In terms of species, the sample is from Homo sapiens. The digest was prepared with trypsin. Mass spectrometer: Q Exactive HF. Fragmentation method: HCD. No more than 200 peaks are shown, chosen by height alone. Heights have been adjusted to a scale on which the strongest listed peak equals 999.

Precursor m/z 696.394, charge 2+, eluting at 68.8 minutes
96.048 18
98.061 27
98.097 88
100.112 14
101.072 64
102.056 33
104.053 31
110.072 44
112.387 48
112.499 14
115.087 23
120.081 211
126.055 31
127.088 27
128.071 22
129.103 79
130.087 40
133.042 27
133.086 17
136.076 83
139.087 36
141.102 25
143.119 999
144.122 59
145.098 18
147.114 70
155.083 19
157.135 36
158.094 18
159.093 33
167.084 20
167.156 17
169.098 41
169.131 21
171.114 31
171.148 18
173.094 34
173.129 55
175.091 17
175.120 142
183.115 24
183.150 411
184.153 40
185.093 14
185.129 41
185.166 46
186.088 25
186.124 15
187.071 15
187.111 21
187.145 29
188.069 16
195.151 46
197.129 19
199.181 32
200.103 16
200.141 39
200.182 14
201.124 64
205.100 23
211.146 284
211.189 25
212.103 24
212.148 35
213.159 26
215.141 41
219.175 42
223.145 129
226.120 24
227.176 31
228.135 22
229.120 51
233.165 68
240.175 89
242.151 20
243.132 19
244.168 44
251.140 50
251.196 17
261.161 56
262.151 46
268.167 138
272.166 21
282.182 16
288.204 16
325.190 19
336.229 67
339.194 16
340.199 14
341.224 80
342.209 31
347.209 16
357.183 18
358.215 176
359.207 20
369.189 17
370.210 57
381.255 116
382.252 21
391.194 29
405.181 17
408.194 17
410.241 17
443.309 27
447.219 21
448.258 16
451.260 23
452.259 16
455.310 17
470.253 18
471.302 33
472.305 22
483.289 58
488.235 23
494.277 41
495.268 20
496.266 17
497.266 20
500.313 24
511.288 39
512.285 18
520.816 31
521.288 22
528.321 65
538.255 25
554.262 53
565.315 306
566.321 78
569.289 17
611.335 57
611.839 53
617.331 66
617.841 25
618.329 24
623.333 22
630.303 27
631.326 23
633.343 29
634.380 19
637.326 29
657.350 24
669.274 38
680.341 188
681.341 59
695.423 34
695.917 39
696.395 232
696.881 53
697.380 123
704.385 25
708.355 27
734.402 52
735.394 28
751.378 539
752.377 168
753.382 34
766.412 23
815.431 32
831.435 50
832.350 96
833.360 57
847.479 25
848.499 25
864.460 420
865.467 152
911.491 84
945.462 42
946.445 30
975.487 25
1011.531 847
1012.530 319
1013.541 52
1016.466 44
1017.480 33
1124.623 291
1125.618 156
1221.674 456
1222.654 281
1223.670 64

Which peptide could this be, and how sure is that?
[Carbamidomethyl]-LPIFIADAFTAR, probability 85%; other, probability 15%

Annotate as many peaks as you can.
175.120  y1
347.209  y3
494.277  y4
565.315  y5
680.341  y6
751.378  y7
864.460  y8
1011.531  y9
1124.623  y10
1221.674  y11
611.335  y11(2+)
171.114  b1
268.167  b2
381.255  b3
528.321  b4
158.094  y1-NH3
497.266  y9-H2O(2+)
143.119  a1
240.175  a2
696.395  precursor(2+)
145.098  int(TA-CO)
155.083  int(TA-H2O)
157.135  int(IA-CO)
173.094  int(TA)
183.150  int(PI-CO)
185.129  int(IA)
187.071  int(AD)
211.146  int(PI)
233.165  int(IF-CO)
261.161  int(IF)
358.215  int(PIF)
405.181  int(ADAF)
471.302  int(PIFI)
120.081  Imm-F
144.122  a1 13C
184.153  int(PI-CO) 13C
212.148  int(PI) 13C
472.305  int(PIFI) 13C
566.321  y5 13C
611.839  y11(2+) 13C
681.341  y6 13C
752.377  y7 13C
753.382  y7 13C2
865.467  y8 13C
1012.530  y9 13C
1013.541  y9 13C2
1125.618  y10 13C

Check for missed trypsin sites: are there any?
None present.

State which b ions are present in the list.
b1, b2, b3 and b4.

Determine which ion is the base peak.
m/z 143.119 is a1: the first residue (L), charge 1+, minus CO.